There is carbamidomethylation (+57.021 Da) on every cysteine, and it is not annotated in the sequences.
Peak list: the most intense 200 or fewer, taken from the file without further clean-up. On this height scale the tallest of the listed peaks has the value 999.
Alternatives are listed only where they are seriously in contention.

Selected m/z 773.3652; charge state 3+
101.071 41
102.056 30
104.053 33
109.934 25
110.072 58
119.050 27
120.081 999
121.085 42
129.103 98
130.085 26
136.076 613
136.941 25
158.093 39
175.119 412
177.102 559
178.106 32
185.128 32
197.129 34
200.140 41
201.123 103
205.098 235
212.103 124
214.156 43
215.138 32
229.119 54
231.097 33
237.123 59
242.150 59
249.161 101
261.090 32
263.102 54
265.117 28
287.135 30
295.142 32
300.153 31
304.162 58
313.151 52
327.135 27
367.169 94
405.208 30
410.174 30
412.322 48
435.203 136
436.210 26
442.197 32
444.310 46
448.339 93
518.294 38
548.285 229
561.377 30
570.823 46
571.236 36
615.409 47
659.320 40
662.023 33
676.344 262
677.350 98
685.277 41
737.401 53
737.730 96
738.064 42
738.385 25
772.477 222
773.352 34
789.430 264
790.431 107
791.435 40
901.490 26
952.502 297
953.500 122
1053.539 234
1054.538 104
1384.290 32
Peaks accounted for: 175.119 -> y(1) +R, 304.162 -> y(2) +E, 435.203 -> y(3) +M, 548.285 -> y(4) +L, 676.344 -> y(5) +Q, 789.430 -> y(6) +L, 952.502 -> y(7) +Y, 1053.539 -> y(8) +T, 205.098 -> b(2) +GF, 158.093 -> y(1)-NH3, 287.135 -> y(2)-NH3, 659.320 -> y(5)-NH3, 177.102 -> a(2), 197.129 -> int LT-H2O, 212.103 -> int PN, 214.156 -> int LQ-CO, 215.138 -> int LT, 231.097 -> int TE, 237.123 -> int TY-CO, 242.150 -> int LQ, 261.090 -> int ME, 263.102 -> int FD, 265.117 -> int TY, 295.142 -> int FF, 313.151 -> int PNT, 410.174 -> int FFD, 442.197 -> int PNTE, 571.236 -> int PNTEE, 685.277 -> int PNTEEN, 101.071 -> imm(Q), 102.056 -> imm(E), 104.053 -> imm(M), 120.081 -> imm(F), 136.076 -> imm(Y), 121.085 -> imm(F) iso1, 178.106 -> a(2) iso1, 436.210 -> y(3) iso1, 677.350 -> y(5) iso1, 790.431 -> y(6) iso1, 791.435 -> y(6) iso2, 953.500 -> y(7) iso1, 1054.538 -> y(8) iso1
Match: GFFDPNTEENLTYLQLMER as its M+1 isotope, 85% / another sequence or form, 15%
Modifications: none
Monoisotopic mass: 2316.0732 Da
Matched intensity: 78%
Bond coverage: 9 of 18
Organism: Homo sapiens
Precursor neutral mass: 2317.074 Da (M+1 peak)

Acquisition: The sample is from Homo sapiens. Sample details: material: colon tissue; method: LC-MS/MS, Q Exactive HF. The proteins were cleaved with trypsin. Ions fragmented via HCD.